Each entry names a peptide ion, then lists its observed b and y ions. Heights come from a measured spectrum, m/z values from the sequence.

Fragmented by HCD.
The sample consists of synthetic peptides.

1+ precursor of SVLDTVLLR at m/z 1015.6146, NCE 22
<peaks>
(841.503 0.05) = b8
(728.419 0.09) = b7
(716.430 0.04) = y6
(615.335 0.08) = b6
(601.403 1.00) = y5
(288.203 0.03) = y2
(175.119 0.14) = y1
</peaks>

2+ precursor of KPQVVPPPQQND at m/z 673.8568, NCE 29
<peaks>
(971.567 0.31) = b9
(795.363 0.56) = y7
(746.456 0.11) = b7
(698.310 0.09) = y6
(649.403 0.15) = b6
(601.258 0.09) = y5
(552.350 1.00) = b5
(453.282 0.13) = b4
(376.146 0.17) = y3
(373.732 0.17) = b7^2
(325.205 0.21) = b6^2
(248.088 0.14) = y2
(226.155 0.10) = b2
</peaks>

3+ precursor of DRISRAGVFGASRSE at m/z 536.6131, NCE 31
<peaks>
(909.442 0.08) = y9
(753.353 0.75) = y7
(668.852 0.83) = y13^2
(612.310 0.33) = y12^2
(609.323 0.25) = b12^2
(606.284 1.00) = y6
(565.807 0.33) = b11^2
(549.263 0.17) = y5
(530.288 0.25) = b10^2
(501.778 0.17) = b9^2
(478.226 0.08) = y4
(428.243 0.08) = b8^2
(426.714 0.17) = y8^2
(391.194 0.25) = y3
(377.180 0.42) = y7^2
(314.680 0.25) = b5^2
(272.135 0.17) = b2
(235.092 0.33) = y2
(148.060 0.58) = y1
</peaks>

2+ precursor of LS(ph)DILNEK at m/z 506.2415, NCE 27
<peaks>
(898.392 0.62) = y7
(731.393 0.64) = y6
(616.366 0.61) = y5
(509.201 0.09) = b4
(503.282 1.00) = y4
(396.117 0.08) = b3
(390.198 0.71) = y3
(308.687 0.04) = y5^2
(281.090 0.22) = b2
(276.155 0.16) = y2
(147.113 0.27) = y1
</peaks>

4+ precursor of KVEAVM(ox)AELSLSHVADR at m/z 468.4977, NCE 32
<peaks>
(997.543 0.09) = y9
(884.458 0.33) = y8
(874.434 0.07) = b8
(797.426 0.19) = y7
(745.391 0.12) = b7
(684.342 0.59) = y6
(674.354 0.18) = b6
(637.837 0.06) = b12^2
(599.315 0.25) = y11^2
(597.310 0.32) = y5
(563.796 0.14) = y10^2
(527.319 1.00) = b5
(460.251 0.47) = y4
(442.733 0.53) = y8^2
(428.250 0.37) = b4
(399.217 0.22) = y7^2
(361.183 0.38) = y3
(357.213 0.06) = b3
(342.675 0.27) = y6^2
(337.681 0.27) = b6^2
(299.159 0.24) = y5^2
(290.146 0.05) = y2
(264.163 0.01) = b5^2
(228.171 0.02) = b2
(175.119 0.35) = y1
</peaks>

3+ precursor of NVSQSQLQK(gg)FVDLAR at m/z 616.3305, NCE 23
<peaks>
(1090.600 0.02) = y8
(962.542 0.02) = y7
(885.442 0.01) = b8
(866.971 0.01) = y14^2
(817.436 1.00) = y13^2
(773.920 0.05) = y12^2
(757.384 0.01) = b7
(720.404 0.06) = y6
(709.891 0.10) = y11^2
(666.375 0.01) = y10^2
(637.828 0.01) = b10^2
(602.346 0.02) = y9^2
(573.336 0.05) = y5
(564.294 0.02) = b9^2
(545.804 0.02) = y8^2
(481.775 0.04) = y7^2
(474.267 0.05) = y4
(359.240 0.01) = y3
(301.151 0.01) = b3
(214.119 0.16) = b2
(175.119 0.01) = y1
</peaks>

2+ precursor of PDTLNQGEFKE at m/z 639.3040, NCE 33
<peaks>
(1180.548 0.57) = y10
(1065.521 0.50) = y9
(1002.453 0.18) = b9
(964.473 0.42) = y8
(855.384 0.23) = b8
(851.389 0.63) = y7
(737.346 0.22) = y6
(669.320 0.18) = b6
(609.288 0.45) = y5
(565.777 0.07) = b10^2
(541.262 0.24) = b5
(427.219 0.15) = b4
(423.224 0.51) = y3
(314.135 0.92) = b3
(276.155 0.59) = y2
(213.087 1.00) = b2
(148.060 0.69) = y1
</peaks>

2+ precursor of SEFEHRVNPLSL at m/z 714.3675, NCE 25
<peaks>
(1211.653 0.07) = y10
(1209.601 0.06) = b10
(1064.585 0.08) = y9
(999.464 0.52) = b8
(935.542 0.17) = y8
(885.421 0.13) = b7
(798.483 0.12) = y7
(786.353 0.08) = b6
(648.820 0.76) = b11^2
(642.382 0.02) = y6
(630.252 0.06) = b5
(606.330 0.19) = y10^2
(605.304 1.00) = b10^2
(548.762 0.47) = b9^2
(543.314 0.08) = y5
(532.796 0.02) = y9^2
(500.236 0.31) = b8^2
(493.193 0.04) = b4
(468.275 0.03) = y8^2
(429.271 0.30) = y4
(364.150 0.06) = b3
(219.134 0.09) = y2
(217.082 0.08) = b2
(132.102 0.02) = y1
</peaks>

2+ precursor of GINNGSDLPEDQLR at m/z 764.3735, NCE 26
<peaks>
(1357.634 0.03) = y12
(1243.591 0.11) = y11
(1129.548 0.18) = y10
(1072.527 0.13) = y9
(985.495 0.17) = y8
(870.468 0.17) = y7
(771.363 0.05) = b8
(757.384 1.00) = y6
(679.321 0.06) = y12^2
(660.331 0.03) = y5
(658.279 0.04) = b7
(531.289 0.05) = y4
(456.220 0.03) = b5
(416.262 0.05) = y3
(399.199 0.03) = b4
(288.203 0.02) = y2
(285.156 0.06) = b3
(175.119 0.05) = y1
(171.113 0.06) = b2
</peaks>

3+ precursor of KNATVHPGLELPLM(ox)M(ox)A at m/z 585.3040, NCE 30
<peaks>
(1160.642 0.10) = b11
(1047.558 0.04) = b10
(949.473 0.05) = y8
(918.516 0.03) = b9
(813.405 0.03) = y15^2
(759.411 0.36) = b14^2
(748.410 0.03) = b7
(685.893 0.86) = b13^2
(651.357 0.28) = b6
(629.351 0.30) = b12^2
(594.263 0.14) = y5
(580.825 1.00) = b11^2
(524.283 0.36) = b10^2
(514.298 0.04) = b5
(459.761 0.06) = b9^2
(403.219 0.05) = b8^2
(384.126 0.29) = y3
(326.182 0.05) = b6^2
(237.090 0.58) = y2
</peaks>

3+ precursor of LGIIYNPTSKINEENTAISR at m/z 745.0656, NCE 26
<peaks>
(1361.702 0.02) = y12
(1200.699 0.02) = b11
(1146.575 0.09) = y10
(1087.615 0.03) = b10
(1060.553 0.11) = y19^2
(1033.491 0.21) = y9
(1032.042 0.04) = y18^2
(975.500 0.47) = y17^2
(919.448 1.00) = y8
(918.958 0.93) = y16^2
(837.426 0.60) = y15^2
(790.405 0.10) = y7
(780.405 0.96) = y14^2
(731.878 0.05) = y13^2
(722.396 0.03) = b13^2
(681.355 0.05) = y12^2
(674.387 0.07) = b6
(661.363 0.11) = y6
(637.839 0.03) = y11^2
(560.344 0.07) = b5
(547.320 0.07) = y5
(446.272 0.07) = y4
(397.281 0.14) = b4
(375.235 0.05) = y3
(284.197 0.44) = b3
(262.151 0.07) = y2
(175.119 0.01) = y1
(171.113 0.05) = b2
</peaks>

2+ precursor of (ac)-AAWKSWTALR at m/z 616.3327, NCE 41
<peaks>
(1118.611 0.02) = y9
(1047.573 0.10) = y8
(861.494 0.50) = y7
(733.399 1.00) = y6
(646.367 0.24) = y5
(586.298 0.02) = b5
(524.290 0.02) = y8^2
(460.288 0.13) = y4
(431.251 0.06) = y7^2
(371.171 0.02) = b3
(359.240 0.07) = y3
(288.203 0.03) = y2
(185.092 0.05) = b2
(175.119 0.26) = y1
</peaks>